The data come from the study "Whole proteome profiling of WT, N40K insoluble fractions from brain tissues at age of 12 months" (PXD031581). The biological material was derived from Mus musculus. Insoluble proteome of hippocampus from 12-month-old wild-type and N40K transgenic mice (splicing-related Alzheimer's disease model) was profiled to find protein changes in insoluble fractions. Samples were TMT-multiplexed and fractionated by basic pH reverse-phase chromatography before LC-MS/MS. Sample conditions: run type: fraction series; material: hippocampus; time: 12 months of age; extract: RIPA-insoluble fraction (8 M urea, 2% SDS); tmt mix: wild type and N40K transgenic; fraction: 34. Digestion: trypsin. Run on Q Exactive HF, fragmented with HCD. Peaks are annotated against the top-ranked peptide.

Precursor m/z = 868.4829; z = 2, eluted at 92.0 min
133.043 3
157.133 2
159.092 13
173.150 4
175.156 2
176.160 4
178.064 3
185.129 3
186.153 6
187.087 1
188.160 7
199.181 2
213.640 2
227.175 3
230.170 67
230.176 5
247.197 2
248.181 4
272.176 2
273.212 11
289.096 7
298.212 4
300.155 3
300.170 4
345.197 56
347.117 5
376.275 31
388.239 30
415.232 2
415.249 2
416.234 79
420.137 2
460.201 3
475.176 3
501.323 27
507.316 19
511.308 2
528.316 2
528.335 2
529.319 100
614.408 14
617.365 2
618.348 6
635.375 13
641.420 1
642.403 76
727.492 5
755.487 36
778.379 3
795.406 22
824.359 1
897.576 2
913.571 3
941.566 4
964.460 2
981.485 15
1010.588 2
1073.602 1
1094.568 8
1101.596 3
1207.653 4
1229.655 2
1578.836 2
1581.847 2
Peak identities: y1 at 376.275, y2 at 507.316, y3 at 635.375, y4 at 795.406, y5 at 981.485, y6 at 1094.568, y7 at 1207.653, b1 at 345.197, b2 at 416.234, b3 at 529.319, b4 at 642.403, b5 at 755.487, b6 at 941.566, b7 at 1101.596, b8 at 1229.655, y3-H2O at 617.365, y3-NH3 at 618.348, y4-NH3 at 778.379, y5-NH3 at 964.460, b3-H2O at 511.308, a2 at 388.239, a3 at 501.323, a4 at 614.408, a5 at 727.492, a6 at 913.571, a7 at 1073.602, int. AL-CO at 157.133, int. AL at 185.129, int. LL-CO at 199.181, int. LL at 227.175, int. LW-CO at 272.176, int. C(+57.02)Q at 289.096, int. ALL at 298.212, int. LW at 300.170, int. WC(+57.02) at 347.117, int. C(+57.02)QM at 420.137, int. LWC(+57.02) at 460.201, int. WC(+57.02)Q at 475.176, C(cam) immonium at 133.043, W immonium at 159.092, tag ion at 230.170
Putative IDs:
1. (+229.16)-DALLLWC(+57.02)QMK(+229.16) - 0.90
Chemical formula: C73[13C]8H132N16[15N]2O19S2 | Bonds covered: 9 of 9 | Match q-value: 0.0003 | Measured neutral mass: 1734.951 Da | Stretches of unproven order: none